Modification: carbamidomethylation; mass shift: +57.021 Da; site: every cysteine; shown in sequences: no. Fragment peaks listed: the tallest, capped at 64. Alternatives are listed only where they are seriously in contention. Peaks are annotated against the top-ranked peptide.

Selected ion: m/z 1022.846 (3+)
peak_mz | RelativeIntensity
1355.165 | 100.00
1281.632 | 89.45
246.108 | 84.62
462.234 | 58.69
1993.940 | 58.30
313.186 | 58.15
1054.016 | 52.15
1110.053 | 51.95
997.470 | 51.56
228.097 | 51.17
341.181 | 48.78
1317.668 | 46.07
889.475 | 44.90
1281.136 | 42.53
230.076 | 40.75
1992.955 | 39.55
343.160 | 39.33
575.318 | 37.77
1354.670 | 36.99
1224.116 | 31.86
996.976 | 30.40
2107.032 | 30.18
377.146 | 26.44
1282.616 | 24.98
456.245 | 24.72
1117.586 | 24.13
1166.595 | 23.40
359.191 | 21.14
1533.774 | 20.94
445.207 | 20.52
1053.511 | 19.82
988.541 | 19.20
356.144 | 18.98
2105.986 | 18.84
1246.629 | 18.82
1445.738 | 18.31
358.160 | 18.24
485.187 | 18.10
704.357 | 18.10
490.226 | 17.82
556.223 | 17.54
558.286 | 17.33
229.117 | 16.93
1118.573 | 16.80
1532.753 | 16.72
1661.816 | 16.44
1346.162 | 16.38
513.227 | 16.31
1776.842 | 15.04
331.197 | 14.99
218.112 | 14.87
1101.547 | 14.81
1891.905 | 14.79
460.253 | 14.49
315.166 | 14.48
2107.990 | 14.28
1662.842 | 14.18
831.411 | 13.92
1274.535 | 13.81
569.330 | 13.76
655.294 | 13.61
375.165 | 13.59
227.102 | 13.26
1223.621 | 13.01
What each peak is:
218.112 → a3
228.097 → b3-H2O
229.117 → EV internal
230.076 → DN internal
246.108 → b3
315.166 → GKE internal
331.197 → a4
341.181 → b4-H2O
343.160 → DNI internal
358.160 → EEV internal
359.191 → b4
377.146 → FDN internal
445.207 → y3-NH3
456.245 → DNIL internal
462.234 → y3
490.226 → IFDN internal
558.286 → y4-NH3
575.318 → y4
704.357 → y5
831.411 → y14++
889.475 → y7
988.541 → y8
996.976 → y17++
997.470 → y17++ M+1
1053.511 → y18++
1101.547 → y19-NH3++
1110.053 → y19++
1117.586 → y9
1166.595 → y20++
1223.621 → y21++
1224.116 → y21++ M+1
1246.629 → y10
1281.136 → y22++
1281.632 → y22++ M+1
1317.668 → y11
1346.162 → y23-NH3++
1354.670 → y23++
1355.165 → y23++ M+1
1445.738 → y12
1661.816 → y14
1776.842 → y15
1891.905 → y16
1992.955 → y17
2105.986 → y18
Candidate: SGTIFDNILITDDESKAEEVGKELWEK
Confidence: very high
Modifications: none; Formula: C135H212N32O49; Calculated mass: 3065.5081 Da; Matched intensity: 75%; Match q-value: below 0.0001; Protein match: Calreticulin (MEDL_18512, A0A8S3R7D4); Residues: 323-349; Organism: Mytilus edulis; Residues whose order the peaks leave open: S1-T3, E14-S15, G21-K22, W25-K27

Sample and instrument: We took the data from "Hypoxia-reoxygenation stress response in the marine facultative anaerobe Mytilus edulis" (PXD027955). Derived from Mytilus edulis. Protease: trypsin. Instrument for these spectra: Q Exactive.